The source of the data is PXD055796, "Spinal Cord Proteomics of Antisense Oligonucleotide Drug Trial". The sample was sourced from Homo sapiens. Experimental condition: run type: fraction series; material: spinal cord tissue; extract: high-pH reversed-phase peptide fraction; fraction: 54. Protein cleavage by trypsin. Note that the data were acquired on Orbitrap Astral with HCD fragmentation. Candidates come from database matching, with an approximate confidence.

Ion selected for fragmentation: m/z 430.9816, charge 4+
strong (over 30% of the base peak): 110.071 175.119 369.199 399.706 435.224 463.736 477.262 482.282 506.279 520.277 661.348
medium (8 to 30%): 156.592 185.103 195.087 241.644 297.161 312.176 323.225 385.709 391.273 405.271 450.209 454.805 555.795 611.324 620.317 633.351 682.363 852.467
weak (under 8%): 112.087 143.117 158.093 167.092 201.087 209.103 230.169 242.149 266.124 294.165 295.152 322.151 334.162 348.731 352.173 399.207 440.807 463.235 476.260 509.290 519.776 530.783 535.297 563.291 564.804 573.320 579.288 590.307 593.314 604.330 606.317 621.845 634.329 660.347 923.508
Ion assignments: [(175.119, "y1 +R"), (312.176, "y2 +H"), (156.592, "y2++"), (369.199, "y3 +G"), (185.103, "y3++"), (482.282, "y4 +L"), (241.644, "y4++"), (611.324, "y5 +E"), (682.363, "y6 +A"), (852.467, "y8 +GL"), (923.508, "y9 +A"), (530.783, "y10++ +H"), (477.262, "b2 +[TMTpro]-GD"), (590.307, "b3 +P[Oxidation]"), (661.348, "b4 +A"), (399.706, "b5++ +H"), (435.224, "b6++ +A"), (463.736, "b7++ +G"), (520.277, "b8++ +L"), (555.795, "b9++ +A"), (620.317, "b10++ +E"), (158.093, "y1-NH3"), (294.165, "y2-H2O"), (295.152, "y2-NH3"), (352.173, "y3-NH3"), (593.314, "y5-H2O"), (297.161, "y5-H2O++"), (633.351, "a4"), (167.092, "internal-GH-CO"), (195.087, "internal-GH"), (201.087, "internal-AE"), (209.103, "internal-AH"), (242.149, "internal-AGL"), (266.124, "internal-HAG"), (322.151, "internal-P[Oxidation]AH"), (450.209, "internal-P[Oxidation]AHAG"), (563.291, "internal-P[Oxidation]AHAGL"), (110.071, "immonium H"), (112.087, "immonium R-NH3")]
Possible identities:
* [TMTpro]-GDP[Oxidation]AHAGLAELGHR	90%
Intensity explained: 81%
Observed mass: 1719.897 Da
Order not fixed by the main ion series: G1-D2